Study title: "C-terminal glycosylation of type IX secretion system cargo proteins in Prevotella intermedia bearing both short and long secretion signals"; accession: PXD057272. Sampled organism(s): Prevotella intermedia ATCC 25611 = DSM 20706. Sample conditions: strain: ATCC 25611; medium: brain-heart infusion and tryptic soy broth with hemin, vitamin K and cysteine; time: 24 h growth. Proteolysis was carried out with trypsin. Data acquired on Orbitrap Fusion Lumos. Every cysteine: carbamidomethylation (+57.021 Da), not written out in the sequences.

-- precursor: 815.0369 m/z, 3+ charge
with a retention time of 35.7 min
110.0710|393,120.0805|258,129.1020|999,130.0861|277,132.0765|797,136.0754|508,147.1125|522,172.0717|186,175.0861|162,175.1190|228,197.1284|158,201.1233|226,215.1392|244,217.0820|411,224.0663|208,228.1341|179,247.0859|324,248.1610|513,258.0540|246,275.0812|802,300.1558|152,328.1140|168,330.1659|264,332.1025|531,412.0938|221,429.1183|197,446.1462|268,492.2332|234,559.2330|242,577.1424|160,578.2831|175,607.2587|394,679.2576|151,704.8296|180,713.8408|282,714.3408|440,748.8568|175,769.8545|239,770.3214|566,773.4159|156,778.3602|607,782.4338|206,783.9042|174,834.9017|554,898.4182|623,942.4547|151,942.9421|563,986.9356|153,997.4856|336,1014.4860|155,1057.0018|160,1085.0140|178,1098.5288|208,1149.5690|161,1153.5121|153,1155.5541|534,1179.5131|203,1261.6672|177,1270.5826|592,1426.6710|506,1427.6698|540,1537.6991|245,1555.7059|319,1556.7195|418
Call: NCGNLSEIEGVDGTVKYDDETK
Match confidence: almost certain, 99%
Could also be: none
PTMs: only the fixed ones
Molecular formula: C100H159N27O42S
Monoisotopic mass: 2442.0857 Da
Matched intensity: 75%
Backbone bonds with an ion: 17 of 21
Peak labels: 147.1125: y1 | 248.1610: y2 | 492.2332: y4 | 607.2587: y5 | 770.3214: y6 | 898.4182: y7 | 997.4856: y8 | 1098.5288: y9 | 1155.5541: y10 | 578.2831: y10(2+) | 1270.5826: y11 | 1426.6710: y13 | 713.8408: y13(2+) | 1555.7059: y14 | 778.3602: y14(2+) | 834.9017: y15(2+) | 942.9421: y17(2+) | 1085.0140: y20(2+) | 275.0812: b2 | 332.1025: b3 | 446.1462: b4 | 559.2330: b5 | 129.1020: y1-18 | 130.0861: y1-17 | 704.8296: y13-18(2+) | 1537.6991: y14-18 | 769.8545: y14-17(2+) | 258.0540: b2-17 | 429.1183: b4-17 | 247.0859: a2 | 172.0717: GN internal | 201.1233: LS internal | 217.0820: SE internal | 228.1341: NL internal | 300.1558: IEG internal | 330.1659: LSE internal | 136.0754: immonium Y | 714.3408: y13(2+)+i | 1427.6698: y13+i | 1556.7195: y14+i